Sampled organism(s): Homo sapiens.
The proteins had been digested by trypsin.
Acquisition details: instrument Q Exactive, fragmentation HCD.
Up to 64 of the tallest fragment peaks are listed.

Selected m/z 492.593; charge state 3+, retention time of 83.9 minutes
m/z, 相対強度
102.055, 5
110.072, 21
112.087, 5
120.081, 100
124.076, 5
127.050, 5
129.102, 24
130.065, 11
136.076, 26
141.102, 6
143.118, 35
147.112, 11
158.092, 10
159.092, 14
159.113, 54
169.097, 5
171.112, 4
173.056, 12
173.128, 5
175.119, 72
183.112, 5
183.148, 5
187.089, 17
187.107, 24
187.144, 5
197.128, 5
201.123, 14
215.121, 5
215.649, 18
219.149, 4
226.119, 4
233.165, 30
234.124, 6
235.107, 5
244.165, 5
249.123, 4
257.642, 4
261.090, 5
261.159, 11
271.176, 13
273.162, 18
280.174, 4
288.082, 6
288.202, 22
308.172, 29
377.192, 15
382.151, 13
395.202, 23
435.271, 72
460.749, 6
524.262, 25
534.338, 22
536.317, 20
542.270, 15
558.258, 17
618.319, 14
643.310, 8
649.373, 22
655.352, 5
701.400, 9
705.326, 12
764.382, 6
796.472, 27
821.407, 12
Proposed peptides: {"[+57.0215]-LHSFLGDDVFLR": "probable"}
PTMs: carbamidomethylation on the N-terminus
Molecular formula: C68H102N18O19
Monoisotopic mass: 1474.7569 Da
Cleavages seen: 11 of 11
Observed mass: 1474.757 Da
Stretches of unproven order: none
Annotated peaks: 110.07 Imm-H; 112.09 Imm-R-NH3; 120.08 Imm-F; 143.12 a1; 158.09 y1-NH3; 171.11 b1; 173.06 internal-GD; 175.12 y1; 233.17 internal-FL-CO; 235.11 internal-SF; 261.16 internal-FL; 271.18 y2-NH3; 280.17 a2; 288.08 internal-GDD; 288.20 y2; 308.17 b2; 377.19 b3-H2O; 395.20 b3; 435.27 y3; 524.26 b4-H2O; 534.34 y4; 542.27 b4; 649.37 y5; 655.35 b5; 764.38 y6; 821.41 y7